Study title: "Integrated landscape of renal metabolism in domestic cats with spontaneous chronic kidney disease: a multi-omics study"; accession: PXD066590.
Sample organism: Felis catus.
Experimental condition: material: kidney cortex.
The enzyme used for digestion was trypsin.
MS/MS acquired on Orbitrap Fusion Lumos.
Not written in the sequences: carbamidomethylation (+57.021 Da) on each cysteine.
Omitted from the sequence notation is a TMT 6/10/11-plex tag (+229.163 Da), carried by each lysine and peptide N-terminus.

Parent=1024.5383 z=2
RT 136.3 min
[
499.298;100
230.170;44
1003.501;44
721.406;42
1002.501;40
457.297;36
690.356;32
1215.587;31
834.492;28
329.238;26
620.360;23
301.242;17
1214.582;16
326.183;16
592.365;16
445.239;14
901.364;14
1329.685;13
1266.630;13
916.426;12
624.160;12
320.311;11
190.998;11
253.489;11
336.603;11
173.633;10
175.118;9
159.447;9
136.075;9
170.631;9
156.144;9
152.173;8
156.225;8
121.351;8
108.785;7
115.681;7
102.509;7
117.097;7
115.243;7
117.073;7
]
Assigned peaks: 499.298 = y5 | 230.170 = cleaved tag | 1003.501 = y10 M+1 | 721.406 = b4 | 1002.501 = y10 | 457.297 = b2 | 834.492 = b5 | 329.238 = b1 | 620.360 = b3 | 301.242 = a1 | 1214.582 = y12 | 326.183 = y3-NH3 | 592.365 = a3 | 175.118 = y1 | 136.075 = imm. Y
Best hit: VQYTLPDGSMLDVGPAR, probability 0.99
PTMs: only the fixed ones
Molecular formula: C87[13C]4H147N22[15N]O28S
Calculated monoisotopic mass: 2047.0611 Da
Precursor mass error: +0.5 ppm
Matched intensity: 62%
Species: Felis catus